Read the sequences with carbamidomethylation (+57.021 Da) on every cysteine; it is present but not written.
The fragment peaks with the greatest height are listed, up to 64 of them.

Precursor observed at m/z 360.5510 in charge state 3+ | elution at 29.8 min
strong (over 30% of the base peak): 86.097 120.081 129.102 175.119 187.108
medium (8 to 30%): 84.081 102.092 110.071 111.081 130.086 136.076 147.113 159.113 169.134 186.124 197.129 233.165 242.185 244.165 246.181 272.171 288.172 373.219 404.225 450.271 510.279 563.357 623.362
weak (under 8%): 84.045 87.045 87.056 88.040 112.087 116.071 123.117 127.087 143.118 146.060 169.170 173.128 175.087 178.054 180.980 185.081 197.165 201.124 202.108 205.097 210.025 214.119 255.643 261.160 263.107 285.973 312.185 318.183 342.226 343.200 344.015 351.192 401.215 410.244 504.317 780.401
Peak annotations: y1 +R 175.119, y3 +PT 373.219, y4 +H 510.279, y4 2+ 255.643, y5 +L 623.362, y5 2+ 312.185, y7 2+ +PV 410.244, b2 +LF 261.160, a2 233.165, immonium L/I 86.097, immonium H 110.071, immonium R-NH3 112.087, immonium F 120.081
Proposed peptide: LFPVLHPTR, probability 98%
Formula: C52H82N14O11
Mass error: +2.2 ppm
Share of listed intensity explained: 37%
Bond coverage: 5 of 8
Observed mass: 1078.631 Da
Order taken from the database: L1-F2, P3-V4, P7-T8

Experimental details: The proteins underwent trypsin digestion. For these measurements the instrument was Q Exactive and fragmentation was done by HCD.